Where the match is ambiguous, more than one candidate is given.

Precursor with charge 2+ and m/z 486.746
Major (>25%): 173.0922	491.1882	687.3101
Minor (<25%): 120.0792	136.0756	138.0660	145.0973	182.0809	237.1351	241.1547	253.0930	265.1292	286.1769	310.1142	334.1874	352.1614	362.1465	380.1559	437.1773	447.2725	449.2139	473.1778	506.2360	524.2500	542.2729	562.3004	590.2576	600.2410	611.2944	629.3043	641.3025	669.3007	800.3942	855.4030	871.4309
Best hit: TAIPVHDGY [99%]
Elemental formula: C44H65N11O14
Backbone bonds with an ion: 6 of 8
Residues whose order the peaks leave open: H6-G8
Annotated peaks: y6 = 687.3101 | y4 = 491.1882 | b2 = 173.0922 | a2 = 145.0973 | y7 = 800.3942 | int. PVHD = 449.2139 | int. HD = 253.0930 | int. PVH = 334.1874 | y5 = 590.2576 | y6-H2O = 669.3007 | int. PVHDG = 506.2360 | y4-H2O = 473.1778 | imm(Y) = 136.0756 | y1 = 182.0809 | b3 = 286.1769 | int. IPVH = 447.2725 | int. VH = 237.1351 | int. HDG = 310.1142 | y8 = 871.4309 | int. VHD = 352.1614

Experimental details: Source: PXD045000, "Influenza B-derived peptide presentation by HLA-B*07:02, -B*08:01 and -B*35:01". Sample organism: Homo sapiens. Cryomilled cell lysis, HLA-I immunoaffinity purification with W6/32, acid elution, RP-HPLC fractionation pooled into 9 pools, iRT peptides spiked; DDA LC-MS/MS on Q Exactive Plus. Conditions of this sample: strain: C1R.B*35:01; material: B-lymphoblastoid cells; genotype: transfected with HLA-B*35:01; treatment: uninfected; extract: HLA class I peptides immunopurified with W6/32 antibody; fraction: pool 2. Proteolytic digestion was not part of the sample preparation.